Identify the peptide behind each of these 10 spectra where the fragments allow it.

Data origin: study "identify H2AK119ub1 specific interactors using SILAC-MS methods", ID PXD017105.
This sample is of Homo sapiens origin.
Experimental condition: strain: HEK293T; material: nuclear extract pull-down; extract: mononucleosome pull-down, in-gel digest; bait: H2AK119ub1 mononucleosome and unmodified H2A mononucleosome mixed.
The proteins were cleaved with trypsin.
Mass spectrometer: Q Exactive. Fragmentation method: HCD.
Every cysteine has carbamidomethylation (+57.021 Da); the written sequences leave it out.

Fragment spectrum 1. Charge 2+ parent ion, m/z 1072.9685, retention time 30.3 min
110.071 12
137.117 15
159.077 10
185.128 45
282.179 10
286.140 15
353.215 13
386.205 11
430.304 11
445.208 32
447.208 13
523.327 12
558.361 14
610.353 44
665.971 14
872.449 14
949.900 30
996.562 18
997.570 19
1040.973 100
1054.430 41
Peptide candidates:
- SK(+8.01)GESDDFHM(+15.99)DFDSAVAPR(+10.01)	good
Explained intensity: 51%; Bond coverage: 6 of 18; Taxon: Homo sapiens; Precursor neutral mass: 2143.922 Da; Order not shown by the fragments: S1-D11, F12-D13, A15-V16
Fragment assignments:
m/z 1040.973: precursor-CH4SO^2+
m/z 185.128: y1
m/z 610.353: y6
m/z 872.449: y8
m/z 353.215: y3
m/z 110.071: imm. H
m/z 523.327: y5
m/z 282.179: y2

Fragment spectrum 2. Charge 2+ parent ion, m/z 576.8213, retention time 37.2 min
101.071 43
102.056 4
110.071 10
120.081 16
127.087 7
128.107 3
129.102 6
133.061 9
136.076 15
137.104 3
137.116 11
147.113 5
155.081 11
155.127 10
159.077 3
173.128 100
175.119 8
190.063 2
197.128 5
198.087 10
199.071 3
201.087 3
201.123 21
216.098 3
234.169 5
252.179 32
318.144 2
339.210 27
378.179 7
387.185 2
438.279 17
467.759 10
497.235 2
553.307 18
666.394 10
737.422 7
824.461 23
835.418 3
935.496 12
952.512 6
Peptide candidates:
- SLQSALDVSPK(+8.01)	firm
Explained intensity: 75%; Bond coverage: 9 of 10; Taxon: Homo sapiens; Precursor neutral mass: 1151.628 Da; Order not shown by the fragments: S1-L2
Fragment assignments:
m/z 173.128: a2
m/z 101.071: imm. Q
m/z 252.179: y2
m/z 339.210: y3
m/z 824.461: y8
m/z 201.123: b2
m/z 553.307: y5
m/z 438.279: y4
m/z 935.496: y9-NH3
m/z 137.116: y1-H2O
m/z 467.759: y9-H2O^2+
m/z 666.394: y6
m/z 198.087: int(QS-H2O)
m/z 155.127: y1
m/z 737.422: y7
m/z 952.512: y9
m/z 234.169: y2-H2O
m/z 159.077: int(SA)
m/z 216.098: int(QS)
m/z 387.185: int(SALD)

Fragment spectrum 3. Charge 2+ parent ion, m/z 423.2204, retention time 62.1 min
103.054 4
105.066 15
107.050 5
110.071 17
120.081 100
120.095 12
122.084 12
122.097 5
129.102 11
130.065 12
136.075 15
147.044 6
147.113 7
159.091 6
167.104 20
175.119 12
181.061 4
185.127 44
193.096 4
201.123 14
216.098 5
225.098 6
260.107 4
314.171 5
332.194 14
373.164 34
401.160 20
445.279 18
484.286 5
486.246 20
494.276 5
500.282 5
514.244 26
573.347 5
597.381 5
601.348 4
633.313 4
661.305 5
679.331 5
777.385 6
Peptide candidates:
- LAFAEER(+10.01)	fair
Precursor neutral mass: 844.426 Da
Fragment assignments:
m/z 120.081: imm. F
m/z 185.127: b2
m/z 514.244: y4
m/z 332.194: b3
m/z 661.305: y5
m/z 314.171: y2

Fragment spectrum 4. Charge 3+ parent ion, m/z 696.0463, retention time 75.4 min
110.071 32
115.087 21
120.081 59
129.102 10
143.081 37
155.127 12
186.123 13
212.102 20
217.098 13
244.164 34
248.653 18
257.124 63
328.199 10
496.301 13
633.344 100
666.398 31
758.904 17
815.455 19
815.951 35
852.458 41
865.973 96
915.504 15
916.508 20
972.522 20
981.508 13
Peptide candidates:
- AANVTLLTSLVEGEAVHLAR with a sodium ion in place of a proton (+21.982 Da); the site is not settled	tentative
Precursor neutral mass: 2085.117 Da
Fragment assignments:
m/z 865.973: y16^2+
m/z 257.124: b3
m/z 852.458: y8
m/z 143.081: b2
m/z 815.951: y15^2+ isotope
m/z 110.071: imm. H
m/z 666.398: y6
m/z 115.087: a2
m/z 972.522: y18^2+
m/z 815.455: y15^2+
m/z 248.653: y4^2+
m/z 758.904: y14^2+
m/z 915.504: y17^2+
m/z 496.301: y4

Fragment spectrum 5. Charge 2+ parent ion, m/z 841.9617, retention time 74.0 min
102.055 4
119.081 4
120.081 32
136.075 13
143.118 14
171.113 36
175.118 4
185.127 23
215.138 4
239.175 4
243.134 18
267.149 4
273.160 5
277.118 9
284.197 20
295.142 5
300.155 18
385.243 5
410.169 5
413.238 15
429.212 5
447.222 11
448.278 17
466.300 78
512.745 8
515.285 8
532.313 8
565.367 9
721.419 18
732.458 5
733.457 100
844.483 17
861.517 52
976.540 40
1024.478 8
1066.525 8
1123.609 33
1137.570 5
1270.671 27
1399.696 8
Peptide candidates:
- LGLEFFDQPAVPLAR(+10.01)	firm
Explained intensity: 82%; Bond coverage: 10 of 14; Taxon: Homo sapiens; Precursor neutral mass: 1681.909 Da; Order not shown by the fragments: L1-G2, P9-A10, P12-A14
Fragment assignments:
m/z 733.457: y7
m/z 466.300: y4
m/z 861.517: y8
m/z 976.540: y9
m/z 171.113: b2
m/z 1123.609: y10
m/z 120.081: imm. F
m/z 1270.671: y11
m/z 185.127: y1
m/z 284.197: b3
m/z 300.155: int(GLE)
m/z 243.134: int(LE)
m/z 844.483: y8-NH3
m/z 413.238: b4
m/z 143.118: a2
m/z 447.222: int(GLEF)
m/z 565.367: y5
m/z 277.118: int(EF)
m/z 385.243: a4
m/z 410.169: int(FFD)
m/z 295.142: int(FF)
m/z 215.138: int(LE-CO)
m/z 267.149: int(FF-CO)
m/z 102.055: imm. E

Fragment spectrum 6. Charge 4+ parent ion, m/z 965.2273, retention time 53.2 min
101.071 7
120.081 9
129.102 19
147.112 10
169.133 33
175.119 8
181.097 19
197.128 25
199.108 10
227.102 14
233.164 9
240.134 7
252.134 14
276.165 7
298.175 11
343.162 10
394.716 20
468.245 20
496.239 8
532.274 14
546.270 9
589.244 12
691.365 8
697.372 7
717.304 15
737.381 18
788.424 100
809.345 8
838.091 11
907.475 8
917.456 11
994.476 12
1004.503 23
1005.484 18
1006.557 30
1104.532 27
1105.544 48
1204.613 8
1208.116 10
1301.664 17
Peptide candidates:
- SSVKT(+79.97)PEPVVPTAPELQPSTSTDQPVTSEPTSQVTR	tentative
- SS(+79.97)VKTPEPVVPTAPELQPSTSTDQPVTSEPTSQVTR	speculative
- S(+79.97)SVKTPEPVVPTAPELQPSTSTDQPVTSEPTSQVTR	speculative
Taxon: Homo sapiens; Precursor neutral mass: 3856.880 Da
Fragment assignments, taking the likeliest candidate:
m/z 788.424: y7
m/z 1105.544: y10
m/z 169.133: int(PV-CO)
m/z 1006.557: b10-H3PO4
m/z 1104.532: b10
m/z 197.128: int(PV)
m/z 1004.503: y9
m/z 468.245: int(PELQ)
m/z 394.716: y7^2+
m/z 181.097: int(PT-H2O)
m/z 1301.664: y12
m/z 227.102: int(PE)
m/z 589.244: int(PSTSTD)
m/z 298.175: int(VPT)
m/z 917.456: y8
m/z 199.108: int(PT)
m/z 175.119: y1
m/z 496.239: int(PTAPE)
m/z 691.365: y6
m/z 1204.613: y11
m/z 809.345: b7
m/z 907.475: b9-H3PO4
m/z 101.071: imm. Q
m/z 276.165: y2

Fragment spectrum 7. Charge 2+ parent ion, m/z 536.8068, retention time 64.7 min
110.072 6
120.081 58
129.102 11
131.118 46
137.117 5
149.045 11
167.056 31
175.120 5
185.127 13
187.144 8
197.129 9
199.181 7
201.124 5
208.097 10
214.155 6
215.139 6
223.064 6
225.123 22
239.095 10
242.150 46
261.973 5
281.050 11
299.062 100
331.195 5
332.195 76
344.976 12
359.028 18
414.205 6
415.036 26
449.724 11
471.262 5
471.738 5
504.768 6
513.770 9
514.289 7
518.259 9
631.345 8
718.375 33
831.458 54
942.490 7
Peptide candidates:
- LQLSLADFR(+10.01)	firm
Explained intensity: 47%; Bond coverage: 6 of 8; Taxon: Homo sapiens; Precursor neutral mass: 1071.599 Da; Order not shown by the fragments: L1-Q2, A6-D7
Fragment assignments:
m/z 332.195: y2
m/z 120.081: imm. F
m/z 831.458: y7
m/z 242.150: b2
m/z 718.375: y6
m/z 225.123: b2-NH3
m/z 185.127: y1
m/z 518.259: y4
m/z 631.345: y5
m/z 942.490: y8-NH3
m/z 214.155: a2
m/z 201.124: int(LS)
m/z 471.262: y8-H2O^2+

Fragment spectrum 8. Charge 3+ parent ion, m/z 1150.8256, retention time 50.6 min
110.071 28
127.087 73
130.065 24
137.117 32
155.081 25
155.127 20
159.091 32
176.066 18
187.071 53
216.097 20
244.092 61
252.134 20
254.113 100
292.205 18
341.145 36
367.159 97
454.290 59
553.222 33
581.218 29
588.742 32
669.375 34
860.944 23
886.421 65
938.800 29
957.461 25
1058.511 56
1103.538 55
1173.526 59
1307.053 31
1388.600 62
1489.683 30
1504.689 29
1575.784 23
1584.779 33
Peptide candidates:
- DAGPPGDTQPDCHAPTASWTSQDTAGCSQWLK(+8.01)	good
Explained intensity: 60%; Bond coverage: 11 of 31; Taxon: Homo sapiens; Precursor neutral mass: 3449.455 Da; Order not shown by the fragments: D1-A2, P5-W19, T20-Q22, G26-C27, S28-Q29, W30-L31
Fragment assignments:
m/z 367.159: int(PPGD)
m/z 127.087: int(GP-CO)
m/z 886.421: y7
m/z 244.092: b3
m/z 1173.526: y10
m/z 454.290: y3
m/z 1058.511: y9
m/z 187.071: b2
m/z 341.145: b4
m/z 669.375: y5
m/z 137.117: y1-H2O
m/z 159.091: imm. W
m/z 1489.683: y13
m/z 110.071: imm. H
m/z 957.461: y8
m/z 155.081: int(GP)
m/z 216.097: a3
m/z 252.134: int(GPP)
m/z 155.127: y1

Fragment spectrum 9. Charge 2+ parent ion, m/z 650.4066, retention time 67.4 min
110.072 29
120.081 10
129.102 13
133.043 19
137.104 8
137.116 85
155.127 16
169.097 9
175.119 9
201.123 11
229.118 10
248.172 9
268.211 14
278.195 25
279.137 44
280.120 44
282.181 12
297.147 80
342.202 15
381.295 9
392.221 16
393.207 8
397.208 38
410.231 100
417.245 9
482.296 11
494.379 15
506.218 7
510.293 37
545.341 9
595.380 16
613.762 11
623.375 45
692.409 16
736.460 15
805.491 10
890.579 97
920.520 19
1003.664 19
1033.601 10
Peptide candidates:
- CK(+8.01)IPALDLLIK(+8.01)	firm
Explained intensity: 76%; Bond coverage: 6 of 10; Taxon: Homo sapiens; Precursor neutral mass: 1298.799 Da; Order not shown by the fragments: C1-K2, P4-D7
Fragment assignments:
m/z 410.231: b3
m/z 890.579: y8
m/z 137.116: y1-H2O
m/z 297.147: b2
m/z 623.375: int(PALDLL)
m/z 279.137: b2-H2O
m/z 280.120: b2-NH3
m/z 397.208: int(PALD)
m/z 510.293: int(PALDL)
m/z 133.043: a1
m/z 1003.664: y9
m/z 392.221: b3-H2O
m/z 155.127: y1
m/z 342.202: int(LDL)
m/z 494.379: y4
m/z 268.211: y2
m/z 282.181: int(IPA)
m/z 201.123: int(LD-CO)
m/z 229.118: int(LD)
m/z 169.097: int(PA)
m/z 381.295: y3
m/z 393.207: b3-NH3

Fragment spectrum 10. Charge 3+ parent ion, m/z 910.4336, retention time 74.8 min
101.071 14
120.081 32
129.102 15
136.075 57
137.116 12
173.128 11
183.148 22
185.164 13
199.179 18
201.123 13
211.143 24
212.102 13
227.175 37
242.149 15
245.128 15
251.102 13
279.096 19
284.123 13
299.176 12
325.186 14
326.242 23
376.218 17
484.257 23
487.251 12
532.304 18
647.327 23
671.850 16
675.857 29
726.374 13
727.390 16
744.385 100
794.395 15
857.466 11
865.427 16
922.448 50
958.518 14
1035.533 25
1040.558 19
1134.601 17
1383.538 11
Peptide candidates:
- DYLNEGAM(+15.99)ADTADLVVLGAFYGQGSK(+8.01)	good
Explained intensity: 41%; Bond coverage: 10 of 25; Taxon: Homo sapiens; Precursor neutral mass: 2728.279 Da; Order not shown by the fragments: D1-Y2, L3-D13, L14-V15, G22-Q23, G24-K26
Fragment assignments:
m/z 136.075: imm. Y
m/z 922.448: y9
m/z 120.081: imm. F
m/z 1035.533: y10
m/z 647.327: y6
m/z 484.257: y5
m/z 279.096: b2
m/z 1134.601: y11
m/z 865.427: y8
m/z 794.395: y7
m/z 242.149: int(LGA)
m/z 101.071: imm. Q
m/z 251.102: a2
m/z 299.176: y3
m/z 137.116: y1-H2O
m/z 1383.538: b13